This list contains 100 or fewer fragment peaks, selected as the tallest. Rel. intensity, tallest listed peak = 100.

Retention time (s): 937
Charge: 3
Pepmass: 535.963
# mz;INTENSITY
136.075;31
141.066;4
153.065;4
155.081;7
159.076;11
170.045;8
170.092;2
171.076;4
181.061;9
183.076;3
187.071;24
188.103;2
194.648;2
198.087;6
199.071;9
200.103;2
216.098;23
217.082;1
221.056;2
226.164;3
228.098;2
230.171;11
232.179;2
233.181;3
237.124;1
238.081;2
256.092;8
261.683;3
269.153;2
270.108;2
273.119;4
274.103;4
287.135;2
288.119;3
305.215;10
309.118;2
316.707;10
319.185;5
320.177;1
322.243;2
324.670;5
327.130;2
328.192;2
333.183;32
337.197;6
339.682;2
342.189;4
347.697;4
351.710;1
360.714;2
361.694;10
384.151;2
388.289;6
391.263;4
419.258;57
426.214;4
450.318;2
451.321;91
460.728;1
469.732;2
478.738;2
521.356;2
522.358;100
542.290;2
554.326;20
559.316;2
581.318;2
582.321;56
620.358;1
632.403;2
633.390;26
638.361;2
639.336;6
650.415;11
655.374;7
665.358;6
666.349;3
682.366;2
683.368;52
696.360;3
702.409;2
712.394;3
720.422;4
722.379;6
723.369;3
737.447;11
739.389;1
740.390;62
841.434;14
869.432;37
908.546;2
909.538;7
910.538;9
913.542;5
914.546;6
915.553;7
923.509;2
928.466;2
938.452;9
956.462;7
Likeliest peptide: [TMTpro]-NYTGESQAK[TMTpro] (99%)
Chemical formula: C57[13C]14H114N14[15N]4O23 | Bonds covered: 8 of 8 | Species: Homo sapiens | Measured neutral mass: 1604.867 Da
Annotation:
451.321,y1
226.164,y1(2+)
522.358,y2
261.683,y2(2+)
650.415,y3
737.447,y4
923.509,y6
342.189,y7(3+)
419.258,b1
582.321,b2
683.368,b3
740.390,b4
869.432,b5
956.462,b6
632.403,y3-H2O
633.390,y3-NH3
720.422,y4-NH3
360.714,y4-NH3(2+)
665.358,b3-H2O
722.379,b4-H2O
723.369,b4-NH3
938.452,b6-H2O
391.263,a1
554.326,a2
655.374,a3
712.394,a4
841.434,a5
928.466,a6
141.066,int. TG-H2O
159.076,int. TG
187.071,int. GE
188.103,int. SQ-CO
198.087,int. SQ-H2O
199.071,int. ES-H2O
200.103,int. QA
216.098,int. SQ
217.082,int. ES
256.092,int. GES-H2O
270.108,int. TGE-H2O
274.103,int. GES
287.135,int. SQA
288.119,int. TGE
136.075,immonium Y
305.215,intact tag

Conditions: The analysed material came from Homo sapiens. Experimental condition: material: cells. Enzymatic digestion was performed using trypsin. Dissociation method: HCD.